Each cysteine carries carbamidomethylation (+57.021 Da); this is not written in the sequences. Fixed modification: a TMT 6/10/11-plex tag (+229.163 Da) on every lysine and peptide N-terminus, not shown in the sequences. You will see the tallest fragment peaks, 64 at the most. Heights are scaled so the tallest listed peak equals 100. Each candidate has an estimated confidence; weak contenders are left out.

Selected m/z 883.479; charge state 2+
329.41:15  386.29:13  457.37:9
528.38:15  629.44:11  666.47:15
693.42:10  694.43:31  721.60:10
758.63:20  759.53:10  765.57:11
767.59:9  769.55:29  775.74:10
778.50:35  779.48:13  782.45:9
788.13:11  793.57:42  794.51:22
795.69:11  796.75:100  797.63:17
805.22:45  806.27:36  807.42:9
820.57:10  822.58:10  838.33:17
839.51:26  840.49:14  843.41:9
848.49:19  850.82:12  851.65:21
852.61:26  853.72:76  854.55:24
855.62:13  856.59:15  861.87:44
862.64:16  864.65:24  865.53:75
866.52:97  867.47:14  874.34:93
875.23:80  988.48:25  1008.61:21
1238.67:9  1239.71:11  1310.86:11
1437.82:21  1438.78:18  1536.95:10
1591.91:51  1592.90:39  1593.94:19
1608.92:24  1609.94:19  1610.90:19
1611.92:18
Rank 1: VGAATETEMKDR
Estimated confidence: 0.99
Elemental formula: C68[13C]8H130N18[15N]2O25S; Share of listed intensity explained: 32%; Bonds covered: 8 of 11; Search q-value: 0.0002
Peak annotations:
329.41:15[b1+]  386.29:13[b2+]  457.37:9[b3+]
528.38:15[b4+]  629.44:11[b5+]  666.47:15[n/a]
693.42:10[n/a]  694.43:31[n/a]  721.60:10[n/a]
758.63:20[b6+]  759.53:10[b6+ isotope]  765.57:11[n/a]
767.59:9[n/a]  769.55:29[n/a]  775.74:10[n/a]
778.50:35[y4+]  779.48:13[y4+ isotope]  782.45:9[n/a]
788.13:11[n/a]  793.57:42[n/a]  794.51:22[n/a]
795.69:11[n/a]  796.75:100[b11++]  797.63:17[n/a]
805.22:45[n/a]  806.27:36[n/a]  807.42:9[n/a]
820.57:10[n/a]  822.58:10[n/a]  838.33:17[n/a]
839.51:26[n/a]  840.49:14[n/a]  843.41:9[n/a]
848.49:19[n/a]  850.82:12[n/a]  851.65:21[n/a]
852.61:26[n/a]  853.72:76[n/a]  854.55:24[n/a]
855.62:13[n/a]  856.59:15[n/a]  861.87:44[n/a]
862.64:16[n/a]  864.65:24[n/a]  865.53:75[n/a]
866.52:97[n/a]  867.47:14[n/a]  874.34:93[precursor-H2O++]
875.23:80[n/a]  988.48:25[b8+]  1008.61:21[y6+]
1238.67:9[y8+]  1239.71:11[n/a]  1310.86:11[n/a]
1437.82:21[y11+]  1438.78:18[y11+ isotope]  1536.95:10[n/a]
1591.91:51[b11+]  1592.90:39[b11+ isotope]  1593.94:19[n/a]
1608.92:24[n/a]  1609.94:19[n/a]  1610.90:19[n/a]
1611.92:18[n/a]

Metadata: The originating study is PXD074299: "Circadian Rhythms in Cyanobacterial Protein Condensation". Organism: Synechococcus elongatus PCC 7942 = FACHB-805. Sample conditions: strain: PCC 7942; time: dawn; extract: soluble supernatant fraction. Enzyme used for proteolysis: trypsin. Acquired on Orbitrap Fusion Lumos with CID. Low-resolution MS/MS; allow 0.5 m/z on fragment masses.